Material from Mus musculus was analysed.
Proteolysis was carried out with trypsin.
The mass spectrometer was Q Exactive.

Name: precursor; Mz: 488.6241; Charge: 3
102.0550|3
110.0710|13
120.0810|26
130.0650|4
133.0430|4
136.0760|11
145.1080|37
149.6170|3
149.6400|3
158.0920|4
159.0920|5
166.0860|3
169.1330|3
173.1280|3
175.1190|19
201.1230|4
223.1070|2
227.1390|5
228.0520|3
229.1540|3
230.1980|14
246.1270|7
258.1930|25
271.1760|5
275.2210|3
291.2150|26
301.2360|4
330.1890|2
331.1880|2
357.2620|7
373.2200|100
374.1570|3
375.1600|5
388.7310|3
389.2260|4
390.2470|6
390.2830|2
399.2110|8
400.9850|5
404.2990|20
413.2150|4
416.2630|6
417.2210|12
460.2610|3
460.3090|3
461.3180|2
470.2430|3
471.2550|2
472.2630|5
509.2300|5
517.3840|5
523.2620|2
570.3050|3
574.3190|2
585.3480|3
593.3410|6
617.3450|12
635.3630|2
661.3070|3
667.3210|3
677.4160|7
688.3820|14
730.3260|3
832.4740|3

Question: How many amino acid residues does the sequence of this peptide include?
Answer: Residue count: 10.

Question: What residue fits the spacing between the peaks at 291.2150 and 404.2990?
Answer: Taking the difference yields 113.0840, in agreement with leucine or isoleucine (L/I), residue mass 113.0841.

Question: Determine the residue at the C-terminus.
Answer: Lysine, K.

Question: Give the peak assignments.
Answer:
  291.2150 y1
  404.2990 y2
  517.3840 y3
  677.4160 y4
  258.1930 b1
  357.2620 b2
  617.3450 b4
  688.3820 b5
  230.1980 a1
  460.3090 a3
  102.0550 imm(E)
  133.0430 imm(C(cam))
  145.1080 tag ion

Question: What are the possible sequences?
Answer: [iTRAQ4plex]-LVMEAVC[Carbamidomethyl]ILK[iTRAQ4plex], high

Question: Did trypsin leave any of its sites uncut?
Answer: No missed sites.

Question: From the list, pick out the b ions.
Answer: b1, b2, b4 and b5.

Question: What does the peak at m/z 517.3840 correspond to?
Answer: m/z 517.3840 corresponds to y3, i.e. the last 3 residues (ILK), charge 1+.

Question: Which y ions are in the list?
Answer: y1, y2, y3 and y4.